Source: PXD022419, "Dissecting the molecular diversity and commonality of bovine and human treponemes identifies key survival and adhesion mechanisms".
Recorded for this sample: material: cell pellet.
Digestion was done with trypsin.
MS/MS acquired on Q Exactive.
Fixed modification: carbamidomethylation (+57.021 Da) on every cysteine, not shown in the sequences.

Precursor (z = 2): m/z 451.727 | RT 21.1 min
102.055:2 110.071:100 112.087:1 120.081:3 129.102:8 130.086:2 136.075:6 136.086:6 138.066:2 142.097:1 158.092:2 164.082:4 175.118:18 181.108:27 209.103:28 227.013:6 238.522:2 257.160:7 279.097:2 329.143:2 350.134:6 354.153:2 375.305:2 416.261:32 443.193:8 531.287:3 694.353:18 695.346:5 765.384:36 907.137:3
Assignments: 175.118 y(1) | 416.261 y(4) | 531.287 y(5) | 694.353 y(6) | 765.384 y(7) | 209.103 b(2) | 158.092 y(1)-17 | 257.160 y(2)-17 | 354.153 b(3)-18 | 181.108 a(2) | 279.097 int. YD | 350.134 int. AYD | 110.071 imm(H) | 112.087 imm(R-17) | 136.075 imm(Y)
Best hit: HAYDAAVR (99%)
Mods: none
Theoretical neutral mass: 901.4406 Da
Explained intensity: 84%
Backbone bonds with an ion: 5 of 7
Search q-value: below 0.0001
Precursor neutral mass: 901.439 Da